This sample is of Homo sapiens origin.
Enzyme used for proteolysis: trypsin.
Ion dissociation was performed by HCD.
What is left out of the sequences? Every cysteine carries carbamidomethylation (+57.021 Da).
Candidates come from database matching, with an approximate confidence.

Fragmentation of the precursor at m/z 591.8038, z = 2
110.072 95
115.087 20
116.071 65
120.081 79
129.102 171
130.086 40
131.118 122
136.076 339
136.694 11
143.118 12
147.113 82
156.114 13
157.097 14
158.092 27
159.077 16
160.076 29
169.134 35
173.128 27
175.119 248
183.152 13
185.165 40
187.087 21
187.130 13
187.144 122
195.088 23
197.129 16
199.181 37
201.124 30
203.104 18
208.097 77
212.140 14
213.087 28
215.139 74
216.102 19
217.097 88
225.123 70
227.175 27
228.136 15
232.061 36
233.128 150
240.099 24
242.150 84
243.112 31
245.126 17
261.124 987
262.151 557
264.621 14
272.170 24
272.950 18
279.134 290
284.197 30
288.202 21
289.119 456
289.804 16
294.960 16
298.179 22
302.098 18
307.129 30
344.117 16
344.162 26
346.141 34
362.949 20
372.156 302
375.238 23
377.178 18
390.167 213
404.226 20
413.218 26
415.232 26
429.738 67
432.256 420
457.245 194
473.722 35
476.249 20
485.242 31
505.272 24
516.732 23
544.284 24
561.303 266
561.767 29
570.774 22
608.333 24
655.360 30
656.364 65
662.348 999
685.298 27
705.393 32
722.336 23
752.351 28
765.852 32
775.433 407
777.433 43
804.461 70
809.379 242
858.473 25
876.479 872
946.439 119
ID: [Acetyl]-TYTITEGSLR
Assignment confidence: confident, 99%
Could also be: nothing close
Mods: acetylation on the N-terminus | Molecular formula: C51H83N13O19 | Monoisotopic mass: 1181.5928 Da | Bonds covered: 8 of 9
Peak assignments: 116.07 a(1) | 136.08 immonium Y | 158.09 y(1)-NH3 | 173.13 internal SL-CO | 175.12 y(1) | 187.14 internal TI-CO | 197.13 internal TI-H2O | 201.12 internal SL | 215.14 internal TI | 279.13 a(2) | 288.20 y(2) | 289.12 b(2)-H2O | 307.13 b(2) | 375.24 y(3) | 390.17 b(3)-H2O | 415.23 y(4)-NH3 | 429.74 y(8)-H2O++ | 432.26 y(4) | 561.30 y(5) | 662.35 y(6) | 775.43 y(7) | 858.47 y(8)-H2O | 876.48 y(8)